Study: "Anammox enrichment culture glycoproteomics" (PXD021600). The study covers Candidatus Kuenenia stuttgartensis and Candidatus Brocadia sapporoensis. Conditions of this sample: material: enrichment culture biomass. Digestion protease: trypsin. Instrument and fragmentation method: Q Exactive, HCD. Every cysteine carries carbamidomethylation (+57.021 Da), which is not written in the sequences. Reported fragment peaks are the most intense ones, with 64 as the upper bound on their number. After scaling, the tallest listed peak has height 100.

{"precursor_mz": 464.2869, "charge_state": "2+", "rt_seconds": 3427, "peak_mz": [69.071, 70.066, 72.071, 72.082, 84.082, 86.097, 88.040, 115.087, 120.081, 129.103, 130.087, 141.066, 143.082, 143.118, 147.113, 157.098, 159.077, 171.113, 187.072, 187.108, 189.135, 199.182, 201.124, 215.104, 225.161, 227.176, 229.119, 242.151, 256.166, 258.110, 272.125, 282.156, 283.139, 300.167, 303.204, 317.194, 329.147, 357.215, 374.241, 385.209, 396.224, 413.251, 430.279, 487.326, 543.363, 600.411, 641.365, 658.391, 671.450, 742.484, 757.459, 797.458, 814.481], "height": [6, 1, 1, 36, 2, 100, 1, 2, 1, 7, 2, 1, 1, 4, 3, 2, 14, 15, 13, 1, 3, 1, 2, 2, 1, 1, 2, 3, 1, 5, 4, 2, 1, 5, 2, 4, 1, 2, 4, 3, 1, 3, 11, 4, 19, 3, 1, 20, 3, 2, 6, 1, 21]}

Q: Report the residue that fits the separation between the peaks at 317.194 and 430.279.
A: Gap: 113.085 | Match: leucine or isoleucine (L/I) | Residue mass: 113.084

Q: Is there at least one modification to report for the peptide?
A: Yes. What should be reported: methylation on R8.

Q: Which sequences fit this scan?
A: IGVDILQR[Methyl]
ID confidence: 90%

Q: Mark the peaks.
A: 189.135: y1, 317.194: y2, 430.279: y3, 543.363: y4, 658.391: y5, 757.459: y6, 814.481: y7, 171.113: b2, 385.209: b4, 300.167: y2-NH3, 413.251: y3-NH3, 641.365: y5-NH3, 797.458: y7-NH3, 143.118: a2, 357.215: a4, 129.103: internal GV-CO, 157.098: internal GV, 187.108: internal VD-CO, 199.182: internal IL-CO, 201.124: internal DI-CO, 215.104: internal VD, 227.176: internal IL, 229.119: internal DI, 242.151: internal LQ, 272.125: internal GVD, 72.082: imm. V, 86.097: imm. L/I, 88.040: imm. D